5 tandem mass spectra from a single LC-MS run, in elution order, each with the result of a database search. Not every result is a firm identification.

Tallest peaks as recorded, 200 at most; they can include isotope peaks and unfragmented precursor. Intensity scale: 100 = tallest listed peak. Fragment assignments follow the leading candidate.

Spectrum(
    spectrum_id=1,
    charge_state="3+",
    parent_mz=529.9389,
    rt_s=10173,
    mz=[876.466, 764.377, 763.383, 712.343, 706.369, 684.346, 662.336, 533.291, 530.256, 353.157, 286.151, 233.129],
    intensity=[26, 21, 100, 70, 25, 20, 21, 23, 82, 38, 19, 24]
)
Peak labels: 533.29 (y4); 662.34 (y5); 763.38 (y6); 876.47 (y7); 353.16 (b3); 712.34 (b6); 684.35 (a6)
Putative peptide: SQHPYVLTED[Carbamidomethyl]TLK
Match confidence: 0.35
Not ruled out: other (confidence 0.65)

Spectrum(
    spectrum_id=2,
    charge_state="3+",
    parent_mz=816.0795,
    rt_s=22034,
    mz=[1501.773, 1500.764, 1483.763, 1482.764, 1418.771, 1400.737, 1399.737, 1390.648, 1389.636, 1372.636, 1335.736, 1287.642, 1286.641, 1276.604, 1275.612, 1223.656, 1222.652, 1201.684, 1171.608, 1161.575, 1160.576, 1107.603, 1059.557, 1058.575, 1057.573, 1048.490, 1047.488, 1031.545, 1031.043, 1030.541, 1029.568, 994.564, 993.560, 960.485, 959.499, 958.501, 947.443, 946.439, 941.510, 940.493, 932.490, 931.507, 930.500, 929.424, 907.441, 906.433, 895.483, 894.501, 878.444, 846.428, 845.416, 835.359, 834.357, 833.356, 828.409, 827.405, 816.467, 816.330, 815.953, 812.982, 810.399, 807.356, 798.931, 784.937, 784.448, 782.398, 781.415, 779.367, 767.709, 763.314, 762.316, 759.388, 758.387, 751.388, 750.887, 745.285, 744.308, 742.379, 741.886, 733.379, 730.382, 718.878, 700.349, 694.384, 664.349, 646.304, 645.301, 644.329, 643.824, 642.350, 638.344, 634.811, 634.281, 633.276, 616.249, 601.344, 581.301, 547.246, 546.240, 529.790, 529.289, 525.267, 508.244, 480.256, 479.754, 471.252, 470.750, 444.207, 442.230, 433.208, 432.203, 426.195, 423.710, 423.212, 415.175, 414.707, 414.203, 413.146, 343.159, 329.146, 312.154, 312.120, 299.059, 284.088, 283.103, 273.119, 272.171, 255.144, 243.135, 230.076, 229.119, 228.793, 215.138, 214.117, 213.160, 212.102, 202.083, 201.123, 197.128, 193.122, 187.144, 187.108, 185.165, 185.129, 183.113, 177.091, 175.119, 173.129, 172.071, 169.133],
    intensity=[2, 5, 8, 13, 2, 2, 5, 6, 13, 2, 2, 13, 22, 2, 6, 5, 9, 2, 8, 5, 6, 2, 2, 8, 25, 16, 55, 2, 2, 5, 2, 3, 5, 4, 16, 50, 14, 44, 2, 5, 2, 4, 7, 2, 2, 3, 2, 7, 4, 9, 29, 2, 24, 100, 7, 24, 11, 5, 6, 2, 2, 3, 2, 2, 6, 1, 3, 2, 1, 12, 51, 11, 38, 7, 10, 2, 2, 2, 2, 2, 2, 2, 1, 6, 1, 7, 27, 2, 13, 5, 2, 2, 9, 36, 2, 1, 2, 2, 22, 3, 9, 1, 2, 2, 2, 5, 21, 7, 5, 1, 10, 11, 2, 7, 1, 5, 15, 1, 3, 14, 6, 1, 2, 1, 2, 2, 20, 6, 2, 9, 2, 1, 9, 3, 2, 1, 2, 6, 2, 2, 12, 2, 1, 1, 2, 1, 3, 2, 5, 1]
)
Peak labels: no ion series assigned
Putative peptide: unassigned

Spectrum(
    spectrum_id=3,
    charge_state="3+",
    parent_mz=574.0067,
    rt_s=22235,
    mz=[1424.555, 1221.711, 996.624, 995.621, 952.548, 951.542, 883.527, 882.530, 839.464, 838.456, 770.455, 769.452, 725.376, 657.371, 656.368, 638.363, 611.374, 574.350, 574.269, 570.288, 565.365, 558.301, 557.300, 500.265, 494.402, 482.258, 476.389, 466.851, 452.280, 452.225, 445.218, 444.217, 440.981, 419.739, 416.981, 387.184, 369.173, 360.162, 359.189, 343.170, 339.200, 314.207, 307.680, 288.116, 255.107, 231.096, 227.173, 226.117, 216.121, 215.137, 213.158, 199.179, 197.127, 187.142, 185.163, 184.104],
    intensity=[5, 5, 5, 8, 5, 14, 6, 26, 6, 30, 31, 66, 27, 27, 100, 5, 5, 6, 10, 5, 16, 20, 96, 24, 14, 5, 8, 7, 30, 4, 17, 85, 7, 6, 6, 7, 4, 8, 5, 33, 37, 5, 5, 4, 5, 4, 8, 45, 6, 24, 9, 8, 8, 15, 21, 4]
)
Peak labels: 343.17 (y3); 444.22 (y4); 557.30 (y5); 656.37 (y6); 769.45 (y7); 882.53 (y8); 995.62 (y9); 215.14 (b2); 500.27 (b5); 725.38 (b7); 838.46 (b8); 951.54 (b9); 255.11 (y2-NH3); 638.36 (y6-H2O); 197.13 (b2-H2O); 482.26 (b5-H2O); 187.14 (a2); 185.16 (internal-IV-CO); 199.18 (internal-LL-CO); 213.16 (internal-IV); 226.12 (internal-PQ); 227.17 (internal-LL); 231.10 (internal-TE); 288.12 (internal-TEG); 314.21 (internal-VLT); 339.20 (internal-PQL); 387.18 (internal-TEGV); 452.28 (internal-PQLL); 565.37 (internal-PQLLI); 445.22 (y4 iso1); 558.30 (y5 iso1); 657.37 (y6 iso1); 770.46 (y7 iso1); 839.46 (b8 iso1); 883.53 (y8 iso1); 952.55 (b9 iso1); 996.62 (y9 iso1)
Putative peptide: ITEGVPQLLIVLTAD[Dehydrated]R
Match confidence: 0.85
Not ruled out: other (confidence 0.15)
Molecular formula: C78H134N20O23 | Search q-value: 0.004 | Source protein: Collagen alpha-3(VI) chain (COL6A3, P12111)

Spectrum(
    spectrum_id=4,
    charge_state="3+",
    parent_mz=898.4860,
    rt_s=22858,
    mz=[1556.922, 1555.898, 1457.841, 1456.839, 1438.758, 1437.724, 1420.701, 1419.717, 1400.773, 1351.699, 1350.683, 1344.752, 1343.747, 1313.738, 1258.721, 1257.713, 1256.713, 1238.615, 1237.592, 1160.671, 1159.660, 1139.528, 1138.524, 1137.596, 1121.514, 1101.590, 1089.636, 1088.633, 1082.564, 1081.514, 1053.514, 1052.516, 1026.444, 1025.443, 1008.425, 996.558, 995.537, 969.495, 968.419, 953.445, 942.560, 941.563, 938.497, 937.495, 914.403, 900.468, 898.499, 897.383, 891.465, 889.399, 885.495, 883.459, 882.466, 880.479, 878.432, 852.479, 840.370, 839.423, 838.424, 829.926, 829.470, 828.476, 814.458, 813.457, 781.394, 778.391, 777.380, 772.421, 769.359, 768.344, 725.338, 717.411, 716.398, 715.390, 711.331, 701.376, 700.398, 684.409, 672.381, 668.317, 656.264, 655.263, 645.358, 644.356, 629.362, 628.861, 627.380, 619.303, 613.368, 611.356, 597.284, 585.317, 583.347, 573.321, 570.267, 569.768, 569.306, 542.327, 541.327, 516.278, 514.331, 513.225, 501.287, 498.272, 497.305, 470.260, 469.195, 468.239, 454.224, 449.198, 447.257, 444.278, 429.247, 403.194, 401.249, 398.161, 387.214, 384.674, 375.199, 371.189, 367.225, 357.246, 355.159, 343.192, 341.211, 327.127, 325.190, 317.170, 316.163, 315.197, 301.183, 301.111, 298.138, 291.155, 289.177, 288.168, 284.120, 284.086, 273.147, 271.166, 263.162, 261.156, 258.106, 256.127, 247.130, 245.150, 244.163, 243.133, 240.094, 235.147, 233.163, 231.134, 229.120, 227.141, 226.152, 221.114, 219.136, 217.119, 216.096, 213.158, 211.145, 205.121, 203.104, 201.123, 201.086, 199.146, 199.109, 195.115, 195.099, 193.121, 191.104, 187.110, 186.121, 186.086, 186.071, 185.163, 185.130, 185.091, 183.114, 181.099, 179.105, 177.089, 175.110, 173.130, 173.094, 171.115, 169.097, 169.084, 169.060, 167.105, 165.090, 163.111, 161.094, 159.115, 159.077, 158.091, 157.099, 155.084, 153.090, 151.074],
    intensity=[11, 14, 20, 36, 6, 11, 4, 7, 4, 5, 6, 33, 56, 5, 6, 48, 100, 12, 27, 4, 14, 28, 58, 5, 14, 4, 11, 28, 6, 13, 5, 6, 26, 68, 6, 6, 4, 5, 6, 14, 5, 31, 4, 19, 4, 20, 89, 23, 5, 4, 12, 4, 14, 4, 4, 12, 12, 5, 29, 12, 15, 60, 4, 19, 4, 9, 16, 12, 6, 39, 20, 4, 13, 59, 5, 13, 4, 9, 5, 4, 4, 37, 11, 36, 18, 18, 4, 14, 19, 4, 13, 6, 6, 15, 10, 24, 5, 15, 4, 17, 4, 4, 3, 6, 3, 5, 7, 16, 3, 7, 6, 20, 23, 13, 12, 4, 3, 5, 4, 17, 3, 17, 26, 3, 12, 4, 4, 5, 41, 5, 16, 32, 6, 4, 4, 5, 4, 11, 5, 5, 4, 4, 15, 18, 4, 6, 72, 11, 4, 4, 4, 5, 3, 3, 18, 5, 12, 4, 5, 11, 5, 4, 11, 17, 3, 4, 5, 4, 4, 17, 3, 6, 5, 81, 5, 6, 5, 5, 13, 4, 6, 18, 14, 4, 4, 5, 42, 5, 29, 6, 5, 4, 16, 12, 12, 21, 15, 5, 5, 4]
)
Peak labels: 244.16 (y2); 357.25 (y3); 444.28 (y4); 573.32 (y5); 644.36 (y6); 715.39 (y7); 828.48 (y8); 941.56 (y9); 1088.63 (y10); 1159.66 (y11); 1256.71 (y12); 628.86 (y12++); 1343.75 (y13); 672.38 (y13++); 1456.84 (y14); 1555.90 (y15); 186.09 (b2); 301.11 (b3); 398.16 (b4); 469.20 (b5); 655.26 (b6); 768.34 (b7); 1025.44 (b9); 1138.52 (b10); 1237.59 (b11); 1350.68 (b12); 1437.72 (b13); 226.15 (y2-H2O); 227.14 (y2-NH3); 169.06 (b2-NH3); 284.09 (b3-NH3); 1008.43 (b9-NH3); 1121.51 (b10-NH3); 158.09 (a2); 169.10 (internal-PA); 185.09 (internal-SP); 185.16 (internal-IV-CO); 201.09 (internal-AE); 201.12 (internal-LS); 213.16 (internal-IV); 233.16 (internal-FI-CO); 240.09 (internal-AE[Carbamidomethyl]-H2O); 243.13 (internal-LE); 256.13 (internal-SPA); 258.11 (internal-AE[Carbamidomethyl]); 261.16 (internal-FI); 284.12 (internal-ADP); 316.16 (internal-PAF); 355.16 (internal-PAE[Carbamidomethyl]); 371.19 (internal-AE[Carbamidomethyl]L); 403.19 (internal-SPAF); 429.25 (internal-PAFI); 468.24 (internal-PAE[Carbamidomethyl]L); 470.26 (internal-EQIV); 542.33 (internal-PAFIL); 597.28 (internal-PAE[Carbamidomethyl]LE); 613.37 (internal-PAFILA); 725.34 (internal-PAE[Carbamidomethyl]LEQ); 629.36 (y12++ iso1); 645.36 (y6 iso1); 656.26 (b6 iso1); 716.40 (y7 iso1); 942.56 (y9 iso1); 1026.44 (b9 iso1); 1089.64 (y10 iso1); 1139.53 (b10 iso1); 1160.67 (y11 iso1); 1257.71 (y12 iso1); 1258.72 (y12 iso2); 1344.75 (y13 iso1); 1457.84 (y14 iso1)
Putative peptide: NADPAE[Carbamidomethyl]LEQIVLSPAFILAAESLPK
Match confidence: 0.75
Not ruled out: other (confidence 0.25)

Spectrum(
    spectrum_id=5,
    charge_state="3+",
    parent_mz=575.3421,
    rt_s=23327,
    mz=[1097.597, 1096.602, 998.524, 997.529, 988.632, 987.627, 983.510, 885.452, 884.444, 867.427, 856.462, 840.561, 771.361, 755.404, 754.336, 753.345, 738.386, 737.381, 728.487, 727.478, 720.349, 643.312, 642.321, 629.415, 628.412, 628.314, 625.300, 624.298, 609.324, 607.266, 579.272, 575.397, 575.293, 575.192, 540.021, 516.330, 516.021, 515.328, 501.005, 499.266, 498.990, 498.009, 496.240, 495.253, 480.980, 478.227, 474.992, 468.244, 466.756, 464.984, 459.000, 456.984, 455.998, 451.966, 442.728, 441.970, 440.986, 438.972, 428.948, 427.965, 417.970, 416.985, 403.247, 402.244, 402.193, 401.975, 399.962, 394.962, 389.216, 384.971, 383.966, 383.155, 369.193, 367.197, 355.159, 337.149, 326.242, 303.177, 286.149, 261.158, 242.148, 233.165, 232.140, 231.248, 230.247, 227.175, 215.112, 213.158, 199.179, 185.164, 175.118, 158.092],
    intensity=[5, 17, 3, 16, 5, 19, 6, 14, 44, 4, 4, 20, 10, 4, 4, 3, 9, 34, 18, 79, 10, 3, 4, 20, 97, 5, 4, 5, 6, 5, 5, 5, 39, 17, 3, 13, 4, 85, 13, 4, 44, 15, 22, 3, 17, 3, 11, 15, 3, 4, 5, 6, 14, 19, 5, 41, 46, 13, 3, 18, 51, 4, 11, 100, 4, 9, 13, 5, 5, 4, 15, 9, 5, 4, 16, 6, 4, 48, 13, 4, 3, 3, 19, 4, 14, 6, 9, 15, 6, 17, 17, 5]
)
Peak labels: 175.12 (y1); 232.14 (y2); 303.18 (y3); 402.24 (y4); 515.33 (y5); 628.41 (y6); 727.48 (y7); 840.56 (y8); 987.63 (y9); 496.24 (b5); 609.32 (b6); 737.38 (b7); 884.44 (b8); 997.53 (b9); 1096.60 (b10); 158.09 (y1-NH3); 215.11 (y2-NH3); 286.15 (y3-NH3); 478.23 (b5-H2O); 720.35 (b7-NH3); 867.43 (b8-NH3); 468.24 (a5); 185.16 (internal-VL-CO); 199.18 (internal-LL-CO); 213.16 (internal-VL); 227.18 (internal-LL); 233.17 (internal-FL-CO); 242.15 (internal-LQ); 261.16 (internal-FL); 326.24 (internal-LVL); 367.20 (internal-D[Dehydrated]GVL); 383.16 (internal-ED[Dehydrated]GV); 389.22 (internal-LQF); 403.25 (y4 iso1); 516.33 (y5 iso1); 629.42 (y6 iso1); 728.49 (y7 iso1); 738.39 (b7 iso1); 885.45 (b8 iso1); 988.63 (y9 iso1); 1097.60 (b10 iso1)
Putative peptide: IED[Dehydrated]GVLQFLVLLVAGR
Match confidence: 0.70
Not ruled out: IE[Dehydrated]DGVLQFLVLLVAGR (confidence 0.20)
Source protein: Collagen alpha-3(VI) chain (COL6A3, P12111)

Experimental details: Organism of origin: Homo sapiens. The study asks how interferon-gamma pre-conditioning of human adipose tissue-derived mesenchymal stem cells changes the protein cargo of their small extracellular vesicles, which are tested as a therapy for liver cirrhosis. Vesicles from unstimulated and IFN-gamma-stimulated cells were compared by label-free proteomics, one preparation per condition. Sample details: strain: adipose tissue-derived mesenchymal stem cells (passage 4); material: small extracellular vesicles from culture supernatant; treatment: interferon gamma pre-conditioning; medium: serum-free advanced DMEM with GlutaMAX; time: 48 h conditioning; extract: ultracentrifugation-enriched small extracellular vesicles, tryptic digest. enzyme=trypsin. The mass spectrometer was Q Exactive HF.